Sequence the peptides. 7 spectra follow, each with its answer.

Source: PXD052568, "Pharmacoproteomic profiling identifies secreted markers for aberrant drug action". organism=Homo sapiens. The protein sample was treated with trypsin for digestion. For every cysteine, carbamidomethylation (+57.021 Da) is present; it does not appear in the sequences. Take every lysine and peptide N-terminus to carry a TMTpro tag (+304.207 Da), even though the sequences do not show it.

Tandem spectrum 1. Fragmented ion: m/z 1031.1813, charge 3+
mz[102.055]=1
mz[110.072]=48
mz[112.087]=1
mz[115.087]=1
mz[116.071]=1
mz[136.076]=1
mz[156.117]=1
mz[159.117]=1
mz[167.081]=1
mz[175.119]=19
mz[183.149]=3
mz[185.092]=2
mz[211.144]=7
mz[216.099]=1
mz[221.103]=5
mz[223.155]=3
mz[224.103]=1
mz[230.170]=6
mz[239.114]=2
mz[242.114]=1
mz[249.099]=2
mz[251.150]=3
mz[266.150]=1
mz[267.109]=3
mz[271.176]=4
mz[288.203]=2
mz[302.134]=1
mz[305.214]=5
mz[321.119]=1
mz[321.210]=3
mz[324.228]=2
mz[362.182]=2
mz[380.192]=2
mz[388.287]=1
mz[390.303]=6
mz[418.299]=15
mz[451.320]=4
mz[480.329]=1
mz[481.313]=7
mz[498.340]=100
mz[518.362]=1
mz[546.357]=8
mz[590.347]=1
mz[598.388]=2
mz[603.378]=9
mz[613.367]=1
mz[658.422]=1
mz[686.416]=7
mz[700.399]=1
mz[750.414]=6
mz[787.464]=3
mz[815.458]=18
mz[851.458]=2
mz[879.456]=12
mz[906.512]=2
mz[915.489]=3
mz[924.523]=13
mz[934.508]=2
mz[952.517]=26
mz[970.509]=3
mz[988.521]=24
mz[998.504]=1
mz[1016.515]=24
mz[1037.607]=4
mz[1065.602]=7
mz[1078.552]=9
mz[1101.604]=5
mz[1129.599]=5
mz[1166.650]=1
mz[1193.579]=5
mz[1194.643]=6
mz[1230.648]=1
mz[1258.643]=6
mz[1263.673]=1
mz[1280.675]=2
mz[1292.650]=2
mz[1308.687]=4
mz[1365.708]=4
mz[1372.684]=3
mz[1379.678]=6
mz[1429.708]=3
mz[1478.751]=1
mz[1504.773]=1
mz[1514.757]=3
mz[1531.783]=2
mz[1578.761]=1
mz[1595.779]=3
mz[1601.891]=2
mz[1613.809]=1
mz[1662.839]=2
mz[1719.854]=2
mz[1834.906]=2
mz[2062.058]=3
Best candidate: IQGM[+15.9949]EHLENGPSVSVDYNTSDPLIR
How sure: 99%
Theoretical neutral mass: 3090.5253 Da
Matched intensity: 86%
Backbone bonds with an ion: 21 of 24
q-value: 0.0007
Taxon: Homo sapiens
Annotation: immonium E = 102.055, immonium H = 110.072, immonium R-NH3 = 112.087, immonium Y = 136.076, internal PS-H2O = 167.081, y1 = 175.119, internal PL-CO = 183.149, internal PS = 185.092, internal PL = 211.144, internal NT = 216.099, internal HL-CO = 223.155, internal GPS-H2O = 224.103, internal EH-CO = 239.114, internal GPS = 242.114, internal EH-H2O = 249.099, internal HL = 251.150, internal EH = 267.109, y2-NH3 = 271.176, y2 = 288.203, internal SVD = 302.134, cleaved tag = 305.214, internal PLI = 324.228, internal EHL-H2O = 362.182, internal EHL = 380.192, a1 = 390.303, b1 = 418.299, y4-H2O = 480.329, y4-NH3 = 481.313, y4 = 498.340, a2 = 518.362, b2 = 546.357, b3 = 603.378, y5 = 613.367, b4-CH4SO = 686.416, y6 = 700.399, b4 = 750.414, b5-CH4SO = 815.458, a5 = 851.458, b5 = 879.456, y8 = 915.489, b6-CH4SO = 952.517, a6 = 988.521, b6-H2O = 998.504, b6 = 1016.515, b7-CH4SO = 1065.602, y9 = 1078.552, a7 = 1101.604, b7 = 1129.599, y10 = 1193.579, b8-CH4SO = 1194.643, a8 = 1230.648, b8 = 1258.643, y11 = 1292.650, b9-CH4SO = 1308.687, b10-CH4SO = 1365.708, b9 = 1372.684, y12 = 1379.678, b10 = 1429.708, y13 = 1478.751, b12-H2O = 1595.779, y15 = 1662.839, y16 = 1719.854

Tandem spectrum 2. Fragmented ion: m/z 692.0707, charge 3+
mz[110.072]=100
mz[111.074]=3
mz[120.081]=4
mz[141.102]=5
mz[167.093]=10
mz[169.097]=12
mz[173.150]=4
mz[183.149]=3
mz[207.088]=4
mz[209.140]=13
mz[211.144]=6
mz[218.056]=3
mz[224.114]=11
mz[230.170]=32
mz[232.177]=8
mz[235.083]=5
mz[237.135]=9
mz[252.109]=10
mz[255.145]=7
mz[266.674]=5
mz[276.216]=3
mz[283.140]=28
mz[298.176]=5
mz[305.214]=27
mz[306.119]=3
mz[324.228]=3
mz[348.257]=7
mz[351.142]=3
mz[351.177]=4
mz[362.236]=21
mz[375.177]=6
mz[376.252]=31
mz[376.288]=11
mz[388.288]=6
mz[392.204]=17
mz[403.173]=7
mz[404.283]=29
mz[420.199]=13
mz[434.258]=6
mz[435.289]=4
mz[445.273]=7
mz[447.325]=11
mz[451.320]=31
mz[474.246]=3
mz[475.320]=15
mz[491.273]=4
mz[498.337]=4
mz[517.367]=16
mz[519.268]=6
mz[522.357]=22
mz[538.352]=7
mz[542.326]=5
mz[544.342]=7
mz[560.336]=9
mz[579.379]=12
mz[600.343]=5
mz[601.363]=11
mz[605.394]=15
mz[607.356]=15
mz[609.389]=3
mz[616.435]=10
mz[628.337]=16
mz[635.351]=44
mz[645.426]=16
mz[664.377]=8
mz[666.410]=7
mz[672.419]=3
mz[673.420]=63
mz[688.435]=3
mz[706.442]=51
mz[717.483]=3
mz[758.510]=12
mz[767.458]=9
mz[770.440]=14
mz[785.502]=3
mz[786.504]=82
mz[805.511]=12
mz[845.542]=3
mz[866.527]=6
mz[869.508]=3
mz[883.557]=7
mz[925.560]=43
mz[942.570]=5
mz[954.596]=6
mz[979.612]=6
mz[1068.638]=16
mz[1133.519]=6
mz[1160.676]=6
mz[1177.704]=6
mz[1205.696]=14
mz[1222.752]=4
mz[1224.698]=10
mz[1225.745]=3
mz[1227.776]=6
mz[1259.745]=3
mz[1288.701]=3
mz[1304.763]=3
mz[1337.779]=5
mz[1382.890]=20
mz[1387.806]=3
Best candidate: ASPLLPANHVTM[+15.9949]AK
How sure: 99%
Theoretical neutral mass: 2073.1902 Da
Matched intensity: 53%
Backbone bonds with an ion: 11 of 13
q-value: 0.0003
Taxon: Homo sapiens
Annotation: immonium H = 110.072, immonium H isotope = 111.074, internal PAN = 283.140, internal SPL = 298.176, cleaved tag = 305.214, internal PLL = 324.228, a1 = 348.257, internal NHV = 351.177, b1 = 376.252, internal PANH = 420.199, a2 = 435.289, b2-H2O = 445.273, y1 = 451.320, internal PANHV = 519.268, y2 = 522.357, b3-H2O = 542.326, b3 = 560.336, y3-CH4SO = 605.394, a4 = 645.426, b4 = 673.420, y4-CH4SO = 706.442, a5 = 758.510, y4 = 770.440, b5 = 786.504, y5-CH4SO = 805.511, y5 = 869.508, b6 = 883.557, y6-CH4SO = 942.570, b7 = 954.596, b8 = 1068.638, a9 = 1177.704, b9 = 1205.696, y9-CH4SO = 1224.698, y9 = 1288.701, b10 = 1304.763, y10-CH4SO = 1337.779, b11-H2O = 1387.806

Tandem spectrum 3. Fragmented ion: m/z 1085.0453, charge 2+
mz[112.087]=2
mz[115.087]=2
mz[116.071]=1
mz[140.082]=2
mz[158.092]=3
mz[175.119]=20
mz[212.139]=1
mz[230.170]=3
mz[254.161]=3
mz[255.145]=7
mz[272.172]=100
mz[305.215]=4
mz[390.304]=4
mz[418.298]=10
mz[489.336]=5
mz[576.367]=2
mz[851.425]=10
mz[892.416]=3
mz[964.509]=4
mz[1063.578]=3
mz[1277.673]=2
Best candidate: LASCDIVVDVGGEYDPR
How sure: 99%
Theoretical neutral mass: 2168.0744 Da
Matched intensity: 95%
Backbone bonds with an ion: 9 of 16
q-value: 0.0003
Taxon: Homo sapiens
Annotation: immonium R-NH3 = 112.087, y1-NH3 = 158.092, y1 = 175.119, y2-H2O = 254.161, y2-NH3 = 255.145, y2 = 272.172, cleaved tag = 305.215, a1 = 390.304, b1 = 418.298, b2 = 489.336, b3 = 576.367, b5 = 851.425, y8 = 892.416, b6 = 964.509, b7 = 1063.578, b9 = 1277.673

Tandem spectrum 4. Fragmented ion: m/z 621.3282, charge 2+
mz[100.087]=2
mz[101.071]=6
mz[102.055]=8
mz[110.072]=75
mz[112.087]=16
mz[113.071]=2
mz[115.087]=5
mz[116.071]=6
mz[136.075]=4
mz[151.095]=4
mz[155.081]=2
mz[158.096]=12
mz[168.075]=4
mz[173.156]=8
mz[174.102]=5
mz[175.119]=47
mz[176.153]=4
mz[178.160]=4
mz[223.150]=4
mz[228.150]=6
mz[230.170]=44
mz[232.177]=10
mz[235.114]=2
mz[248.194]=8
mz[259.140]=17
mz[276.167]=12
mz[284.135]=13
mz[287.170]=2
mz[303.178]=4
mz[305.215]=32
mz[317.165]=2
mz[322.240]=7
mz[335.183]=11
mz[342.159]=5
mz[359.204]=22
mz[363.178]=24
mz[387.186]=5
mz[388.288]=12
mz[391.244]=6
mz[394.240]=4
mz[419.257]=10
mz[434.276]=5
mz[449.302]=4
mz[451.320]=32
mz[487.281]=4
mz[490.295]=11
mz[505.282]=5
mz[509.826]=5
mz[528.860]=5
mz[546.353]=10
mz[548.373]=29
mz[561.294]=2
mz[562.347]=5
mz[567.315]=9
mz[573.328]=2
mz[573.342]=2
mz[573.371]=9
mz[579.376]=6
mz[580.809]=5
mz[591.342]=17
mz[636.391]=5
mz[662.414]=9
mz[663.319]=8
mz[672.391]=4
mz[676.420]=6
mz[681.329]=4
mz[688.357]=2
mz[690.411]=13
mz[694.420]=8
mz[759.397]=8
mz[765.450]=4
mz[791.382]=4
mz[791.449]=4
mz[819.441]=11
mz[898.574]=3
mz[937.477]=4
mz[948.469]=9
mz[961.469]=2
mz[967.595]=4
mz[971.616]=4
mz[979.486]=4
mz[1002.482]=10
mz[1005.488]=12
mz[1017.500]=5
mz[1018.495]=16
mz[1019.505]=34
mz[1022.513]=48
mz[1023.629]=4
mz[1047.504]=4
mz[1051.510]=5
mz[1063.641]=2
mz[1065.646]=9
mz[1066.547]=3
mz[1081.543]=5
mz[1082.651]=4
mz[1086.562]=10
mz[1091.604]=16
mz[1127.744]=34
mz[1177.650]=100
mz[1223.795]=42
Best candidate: NATVEM[+15.9949]TR
How sure: 90%
Theoretical neutral mass: 1240.6406 Da
Matched intensity: 20%
Backbone bonds with an ion: 6 of 7
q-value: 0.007
Taxon: Homo sapiens
Annotation: immonium E = 102.055, immonium R-NH3 = 112.087, y1 = 175.119, y2-NH3 = 259.140, y2 = 276.167, cleaved tag = 305.215, y3-CH4SO = 359.204, b1 = 419.257, b2 = 490.295, b3-H2O = 573.328, b3 = 591.342, a4 = 662.414, b4 = 690.411, y7-CH4SO = 759.397

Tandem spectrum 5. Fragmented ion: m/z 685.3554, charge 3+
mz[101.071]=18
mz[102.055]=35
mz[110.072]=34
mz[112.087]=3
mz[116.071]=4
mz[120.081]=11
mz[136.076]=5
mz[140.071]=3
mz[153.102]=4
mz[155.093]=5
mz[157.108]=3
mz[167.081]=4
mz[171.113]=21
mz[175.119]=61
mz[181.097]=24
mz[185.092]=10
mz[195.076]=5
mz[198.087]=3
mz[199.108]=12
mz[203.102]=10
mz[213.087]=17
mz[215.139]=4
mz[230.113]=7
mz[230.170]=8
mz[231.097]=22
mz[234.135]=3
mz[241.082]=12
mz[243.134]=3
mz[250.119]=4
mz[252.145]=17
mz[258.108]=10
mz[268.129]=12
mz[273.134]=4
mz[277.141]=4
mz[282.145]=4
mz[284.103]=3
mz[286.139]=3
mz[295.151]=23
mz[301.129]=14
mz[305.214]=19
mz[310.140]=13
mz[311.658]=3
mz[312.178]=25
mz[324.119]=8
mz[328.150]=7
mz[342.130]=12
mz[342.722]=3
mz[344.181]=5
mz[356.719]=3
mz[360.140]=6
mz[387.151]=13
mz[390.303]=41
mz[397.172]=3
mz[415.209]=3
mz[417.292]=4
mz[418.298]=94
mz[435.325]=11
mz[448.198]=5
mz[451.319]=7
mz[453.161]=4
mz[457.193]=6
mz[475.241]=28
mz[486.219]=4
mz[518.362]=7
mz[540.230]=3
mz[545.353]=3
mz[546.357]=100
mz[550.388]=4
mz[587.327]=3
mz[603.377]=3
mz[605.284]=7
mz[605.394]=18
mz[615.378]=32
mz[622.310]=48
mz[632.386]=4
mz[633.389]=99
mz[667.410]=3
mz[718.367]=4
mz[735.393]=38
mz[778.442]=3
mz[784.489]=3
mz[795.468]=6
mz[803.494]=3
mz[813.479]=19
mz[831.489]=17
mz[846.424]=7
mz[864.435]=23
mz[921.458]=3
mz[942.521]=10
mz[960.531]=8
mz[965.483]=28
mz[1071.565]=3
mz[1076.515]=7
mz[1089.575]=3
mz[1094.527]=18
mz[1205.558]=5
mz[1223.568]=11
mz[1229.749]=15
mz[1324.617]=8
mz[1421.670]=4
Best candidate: IQSPTEETEIFYHR
How sure: 99%
Theoretical neutral mass: 2053.0441 Da
Matched intensity: 84%
Backbone bonds with an ion: 13 of 13
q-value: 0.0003
Taxon: Homo sapiens
Annotation: immonium Q = 101.071, immonium E = 102.055, immonium H = 110.072, immonium R-NH3 = 112.087, immonium F = 120.081, immonium Y = 136.076, y1-H2O = 157.108, internal SP-H2O = 167.081, internal PT-CO = 171.113, y1 = 175.119, internal PT-H2O = 181.097, internal SP = 185.092, internal PT = 199.108, internal TE-CO = 203.102, internal TE-H2O = 213.087, internal EI-CO = 215.139, internal TE = 231.097, internal EI = 243.134, internal SPT-H2O = 268.129, internal YH-CO = 273.134, internal SPT = 286.139, y2-NH3 = 295.151, internal YH = 301.129, cleaved tag = 305.214, internal PTE-H2O = 310.140, y4^2 = 311.658, y2 = 312.178, internal PTE = 328.150, internal TEE-H2O = 342.130, internal TEI = 344.181, internal TEE = 360.140, a1 = 390.303, b1 = 418.298, internal FYH = 448.198, internal PTEE = 457.193, y3 = 475.241, a2 = 518.362, b2 = 546.357, y4-NH3 = 605.284, a3 = 605.394, b3-H2O = 615.378, y4 = 622.310, b3 = 633.389, y5-NH3 = 718.367, y5 = 735.393, a5 = 803.494, b5-H2O = 813.479, b5 = 831.489, y6-H2O = 846.424, y6 = 864.435, b6-H2O = 942.521, b6 = 960.531, y7 = 965.483, b7-H2O = 1071.565, y8-H2O = 1076.515, b7 = 1089.575, y8 = 1094.527, y9-H2O = 1205.558, y9 = 1223.568, y10 = 1324.617, y11 = 1421.670

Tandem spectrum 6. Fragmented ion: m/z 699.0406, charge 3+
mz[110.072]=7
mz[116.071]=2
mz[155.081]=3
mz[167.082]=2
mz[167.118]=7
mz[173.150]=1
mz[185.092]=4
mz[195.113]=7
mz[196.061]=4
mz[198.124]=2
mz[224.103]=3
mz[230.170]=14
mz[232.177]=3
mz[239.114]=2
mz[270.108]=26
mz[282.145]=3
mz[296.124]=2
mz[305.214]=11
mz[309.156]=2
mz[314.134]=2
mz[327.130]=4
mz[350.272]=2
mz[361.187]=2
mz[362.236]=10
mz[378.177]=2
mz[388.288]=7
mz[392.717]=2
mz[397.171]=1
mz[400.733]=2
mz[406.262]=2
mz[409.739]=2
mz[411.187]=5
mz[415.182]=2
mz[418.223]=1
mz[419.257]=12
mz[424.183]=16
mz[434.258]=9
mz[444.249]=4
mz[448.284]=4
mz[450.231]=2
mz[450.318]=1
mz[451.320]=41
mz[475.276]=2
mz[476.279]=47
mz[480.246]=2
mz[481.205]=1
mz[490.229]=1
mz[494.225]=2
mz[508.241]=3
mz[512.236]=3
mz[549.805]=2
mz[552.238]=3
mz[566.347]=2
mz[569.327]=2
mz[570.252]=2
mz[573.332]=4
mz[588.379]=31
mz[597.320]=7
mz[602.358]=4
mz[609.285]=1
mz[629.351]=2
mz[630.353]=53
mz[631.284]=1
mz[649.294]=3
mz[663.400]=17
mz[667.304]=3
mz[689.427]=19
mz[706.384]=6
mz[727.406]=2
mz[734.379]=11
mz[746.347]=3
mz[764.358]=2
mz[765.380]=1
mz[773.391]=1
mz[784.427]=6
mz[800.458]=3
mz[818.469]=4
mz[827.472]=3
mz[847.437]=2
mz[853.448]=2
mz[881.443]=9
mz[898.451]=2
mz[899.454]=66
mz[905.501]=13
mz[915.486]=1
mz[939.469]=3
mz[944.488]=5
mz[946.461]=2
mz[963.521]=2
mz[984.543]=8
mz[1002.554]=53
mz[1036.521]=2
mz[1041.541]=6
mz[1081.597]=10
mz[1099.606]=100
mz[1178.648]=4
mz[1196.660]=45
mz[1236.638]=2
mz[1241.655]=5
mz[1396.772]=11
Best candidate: GGGPGPGDPPPSETHK
How sure: 99%
Theoretical neutral mass: 2094.0991 Da
Matched intensity: 79%
Backbone bonds with an ion: 15 of 15
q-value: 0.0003
Taxon: Homo sapiens
Annotation: immonium H = 110.072, internal GP = 155.081, internal PS-H2O = 167.082, internal PP-CO = 167.118, internal PS = 185.092, internal PP = 195.113, internal TH = 239.114, internal PGD = 270.108, internal PPS = 282.145, internal PSE-H2O = 296.124, cleaved tag = 305.214, internal GPGP = 309.156, internal PSE = 314.134, internal GPGD = 327.130, b1 = 362.236, y4-H2O^2 = 400.733, y4^2 = 409.739, internal PPSE = 411.187, internal PSET = 415.182, b2 = 419.257, internal PGPGD = 424.183, y5-H2O^2 = 444.249, a3 = 448.284, y1 = 451.320, b3 = 476.279, internal PPPSE = 508.241, internal PPSET = 512.236, internal PSETH = 552.238, b4 = 573.332, y2 = 588.379, a5 = 602.358, internal PPPSET = 609.285, b5 = 630.353, internal PPSETH = 649.294, y3 = 689.427, b6 = 727.406, b7 = 784.427, y4-H2O = 800.458, y4 = 818.469, b8-H2O = 881.443, b8 = 899.454, y5 = 905.501, y6-H2O = 984.543, y6 = 1002.554, y7-H2O = 1081.597, y7 = 1099.606, y8-H2O = 1178.648, y8 = 1196.660

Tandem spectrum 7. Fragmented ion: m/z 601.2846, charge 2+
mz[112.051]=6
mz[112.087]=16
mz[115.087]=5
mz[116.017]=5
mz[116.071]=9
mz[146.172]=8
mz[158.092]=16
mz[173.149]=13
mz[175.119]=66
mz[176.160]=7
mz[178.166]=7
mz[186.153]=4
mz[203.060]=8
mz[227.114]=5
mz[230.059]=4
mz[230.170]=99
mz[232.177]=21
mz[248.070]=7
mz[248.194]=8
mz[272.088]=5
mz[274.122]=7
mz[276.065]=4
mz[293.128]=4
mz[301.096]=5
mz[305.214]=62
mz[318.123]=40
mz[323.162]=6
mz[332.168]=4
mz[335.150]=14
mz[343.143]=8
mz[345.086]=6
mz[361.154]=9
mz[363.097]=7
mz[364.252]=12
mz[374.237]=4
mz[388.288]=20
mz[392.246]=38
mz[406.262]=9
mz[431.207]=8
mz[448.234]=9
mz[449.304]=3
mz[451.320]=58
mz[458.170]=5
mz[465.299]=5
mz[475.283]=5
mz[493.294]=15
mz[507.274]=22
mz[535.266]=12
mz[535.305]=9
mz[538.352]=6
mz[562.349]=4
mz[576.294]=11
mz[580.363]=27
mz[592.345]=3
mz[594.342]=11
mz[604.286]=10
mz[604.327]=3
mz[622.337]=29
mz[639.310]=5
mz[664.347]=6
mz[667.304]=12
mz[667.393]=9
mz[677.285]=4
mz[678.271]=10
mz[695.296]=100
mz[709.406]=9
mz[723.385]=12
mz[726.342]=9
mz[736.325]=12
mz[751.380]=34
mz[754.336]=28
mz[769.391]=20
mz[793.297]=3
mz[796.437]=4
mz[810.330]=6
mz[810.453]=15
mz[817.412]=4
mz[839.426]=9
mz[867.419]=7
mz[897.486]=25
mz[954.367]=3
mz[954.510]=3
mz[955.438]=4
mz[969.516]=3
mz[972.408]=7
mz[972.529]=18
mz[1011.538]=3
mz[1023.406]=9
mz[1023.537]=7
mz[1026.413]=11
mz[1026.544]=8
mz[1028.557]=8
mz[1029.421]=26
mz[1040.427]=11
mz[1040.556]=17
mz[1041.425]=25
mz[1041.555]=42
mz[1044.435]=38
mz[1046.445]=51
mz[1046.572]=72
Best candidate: SDCSLCR
How sure: 99%
Theoretical neutral mass: 1200.5552 Da
Matched intensity: 36%
Backbone bonds with an ion: 6 of 6
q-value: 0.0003
Taxon: Homo sapiens
Annotation: immonium R-NH3 = 112.087, y1-NH3 = 158.092, y1 = 175.119, cleaved tag = 305.214, y2-NH3 = 318.123, y2 = 335.150, internal CSL-H2O = 343.143, internal DCS-H2O = 345.086, internal CSL = 361.154, internal DCS = 363.097, a1 = 364.252, b1 = 392.246, y3-NH3 = 431.207, y3 = 448.234, b2 = 507.274, y4 = 535.266, a3 = 639.310, b3 = 667.304, y5-H2O = 677.285, y5-NH3 = 678.271, y5 = 695.296, a4 = 726.342, b4-H2O = 736.325, b4 = 754.336, y6-NH3 = 793.297, y6 = 810.330, a5 = 839.426, b5 = 867.419